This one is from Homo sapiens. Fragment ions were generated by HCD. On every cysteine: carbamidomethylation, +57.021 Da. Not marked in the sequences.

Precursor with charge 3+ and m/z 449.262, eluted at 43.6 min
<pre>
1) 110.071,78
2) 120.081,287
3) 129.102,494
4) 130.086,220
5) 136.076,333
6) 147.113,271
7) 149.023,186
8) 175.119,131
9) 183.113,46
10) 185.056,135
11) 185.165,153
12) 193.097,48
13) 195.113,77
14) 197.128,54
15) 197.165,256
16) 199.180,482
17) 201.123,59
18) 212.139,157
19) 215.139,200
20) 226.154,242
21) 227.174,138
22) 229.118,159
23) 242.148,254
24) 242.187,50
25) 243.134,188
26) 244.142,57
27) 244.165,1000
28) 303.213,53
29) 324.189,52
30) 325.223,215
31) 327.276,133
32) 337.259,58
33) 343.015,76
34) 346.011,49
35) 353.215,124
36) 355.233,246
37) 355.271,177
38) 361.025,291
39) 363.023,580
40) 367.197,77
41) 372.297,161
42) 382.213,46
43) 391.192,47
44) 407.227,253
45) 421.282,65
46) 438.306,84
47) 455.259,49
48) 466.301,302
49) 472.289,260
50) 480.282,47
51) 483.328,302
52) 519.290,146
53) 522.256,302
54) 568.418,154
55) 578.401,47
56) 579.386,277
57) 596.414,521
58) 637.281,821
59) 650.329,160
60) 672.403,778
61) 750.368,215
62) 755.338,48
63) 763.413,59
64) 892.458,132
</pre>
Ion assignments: y1 (147.113); y2 (244.165); y3 (407.227); y4 (522.256); y5 (637.281); y6 (750.368); b2 (242.187); b3 (355.271); b4 (483.328); b5 (596.414); y1-H2O (129.102); y1-NH3 (130.086); y2-H2O (226.154); b3-H2O (337.259); b4-NH3 (466.301); b5-H2O (578.401); b5-NH3 (579.386); a3 (327.276); a5 (568.418); internal-II-CO (199.180); internal-LD-CO (201.123); internal-II (227.174); internal-LD (229.118); internal-IQ (242.148); internal-IIQ (355.233); imm(Y) (136.076)
Best candidate: KIIQLLDDYPK (high, 99%)
Bond coverage: 9 of 10; Residues whose order the peaks leave open: K1-I2